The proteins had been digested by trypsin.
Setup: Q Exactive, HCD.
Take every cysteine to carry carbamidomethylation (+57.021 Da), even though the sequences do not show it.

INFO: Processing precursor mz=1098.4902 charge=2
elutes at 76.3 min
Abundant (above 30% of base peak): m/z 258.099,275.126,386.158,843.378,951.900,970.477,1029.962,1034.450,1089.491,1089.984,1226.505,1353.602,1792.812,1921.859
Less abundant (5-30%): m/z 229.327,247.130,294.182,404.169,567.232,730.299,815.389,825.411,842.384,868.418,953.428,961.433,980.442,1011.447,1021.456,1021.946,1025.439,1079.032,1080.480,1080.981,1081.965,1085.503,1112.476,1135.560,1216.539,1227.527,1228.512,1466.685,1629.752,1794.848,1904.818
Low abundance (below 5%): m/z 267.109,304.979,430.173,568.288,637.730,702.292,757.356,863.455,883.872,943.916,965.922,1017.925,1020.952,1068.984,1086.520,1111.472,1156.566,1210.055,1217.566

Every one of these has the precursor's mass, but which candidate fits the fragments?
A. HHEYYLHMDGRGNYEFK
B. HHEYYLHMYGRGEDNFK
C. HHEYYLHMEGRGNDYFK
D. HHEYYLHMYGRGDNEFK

Pick A, HHEYYLHMDGRGNYEFK.

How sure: high
Interpreted peaks:
  247.130 a2
  267.109 internal HE
  275.126 b2
  294.182 y2
  386.158 b3-H2O
  404.169 b3
  430.173 internal HEY
  567.232 b4
  730.299 b5
  757.356 y6
  815.389 a6
  843.378 b6
  951.900 b15(2+)
  961.433 y15(2+)
  970.477 y8
  980.442 b7
  1020.952 y16-H2O(2+)
  1021.456 y16-NH3(2+)
  1025.439 b16(2+)
  1029.962 y16(2+)
  1085.503 y9
  1089.491 prec-H2O(2+)
  1089.984 prec-NH3(2+)
  1111.472 b8
  1112.476 b8 iso1
  1216.539 y10
  1226.505 b9
  1353.602 y11
  1466.685 y12
  1629.752 y13
  1792.812 y14
  1904.818 y15-NH3
  1921.859 y15